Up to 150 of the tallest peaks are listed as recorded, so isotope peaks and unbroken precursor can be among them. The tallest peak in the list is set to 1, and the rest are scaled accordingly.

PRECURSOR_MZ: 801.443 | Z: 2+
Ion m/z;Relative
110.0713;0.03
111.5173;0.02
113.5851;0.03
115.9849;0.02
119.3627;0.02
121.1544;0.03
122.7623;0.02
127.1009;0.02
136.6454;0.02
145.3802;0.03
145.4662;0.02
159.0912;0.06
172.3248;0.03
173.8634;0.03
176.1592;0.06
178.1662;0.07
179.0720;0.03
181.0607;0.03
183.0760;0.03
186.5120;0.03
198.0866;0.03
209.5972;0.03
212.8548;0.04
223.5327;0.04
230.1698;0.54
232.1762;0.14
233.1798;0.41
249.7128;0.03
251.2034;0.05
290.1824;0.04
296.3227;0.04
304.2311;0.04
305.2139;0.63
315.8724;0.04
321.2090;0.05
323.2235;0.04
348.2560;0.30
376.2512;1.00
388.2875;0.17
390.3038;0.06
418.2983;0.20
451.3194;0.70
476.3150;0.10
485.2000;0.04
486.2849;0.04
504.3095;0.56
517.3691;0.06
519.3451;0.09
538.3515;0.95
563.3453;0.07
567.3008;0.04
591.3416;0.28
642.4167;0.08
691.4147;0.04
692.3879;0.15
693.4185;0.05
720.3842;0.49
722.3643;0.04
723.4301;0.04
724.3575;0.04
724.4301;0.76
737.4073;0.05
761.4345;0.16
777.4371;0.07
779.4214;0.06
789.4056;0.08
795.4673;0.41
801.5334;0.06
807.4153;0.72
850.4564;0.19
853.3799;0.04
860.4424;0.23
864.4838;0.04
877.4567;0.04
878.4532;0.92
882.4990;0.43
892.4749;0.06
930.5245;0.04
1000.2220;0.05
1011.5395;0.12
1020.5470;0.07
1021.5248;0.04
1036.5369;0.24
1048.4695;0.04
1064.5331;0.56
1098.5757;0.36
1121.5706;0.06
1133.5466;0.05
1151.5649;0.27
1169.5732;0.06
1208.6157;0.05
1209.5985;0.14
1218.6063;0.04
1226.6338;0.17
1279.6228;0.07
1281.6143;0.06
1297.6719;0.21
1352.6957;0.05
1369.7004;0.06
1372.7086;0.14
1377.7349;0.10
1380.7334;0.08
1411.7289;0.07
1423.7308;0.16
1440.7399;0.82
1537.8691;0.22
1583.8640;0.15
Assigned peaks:
y1 +K[TMTpro] 451.32
y2 +S 538.35
y3 +W 724.43
y4 +A 795.47
y5 +S 882.50
y6 +E 1011.54
y7 +S 1098.58
y8 +Q 1226.63
b1 +[TMTpro]-A 376.25
b2 +Q 504.31
b3 +S 591.34
b4 +E 720.38
b5 +S 807.42
b6 +A 878.45
b7 +W 1064.53
b8 +S 1151.56
y5-H2O 864.48
y8-H2O 1208.62
y8-NH3 1209.60
b5-H2O 789.41
b6-H2O 860.44
b8-H2O 1133.55
a1 348.26
a2 476.32
a3 563.35
a4 692.39
a5 779.42
a6 850.46
a7 1036.54
immonium W 159.09
tag ion 305.21
Putative peptide: [TMTpro]-AQSESAWSK[TMTpro]
Assignment confidence: 99%
Could also be: none found
Calculated mass: 1600.8706 Da
Bonds covered: 8 of 8
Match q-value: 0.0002
Neutral mass: 1600.871 Da
Residues the ladder does not order: none

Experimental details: Taxonomy: Mus musculus. Digestion protease: trypsin. Instrument | Orbitrap Fusion Lumos.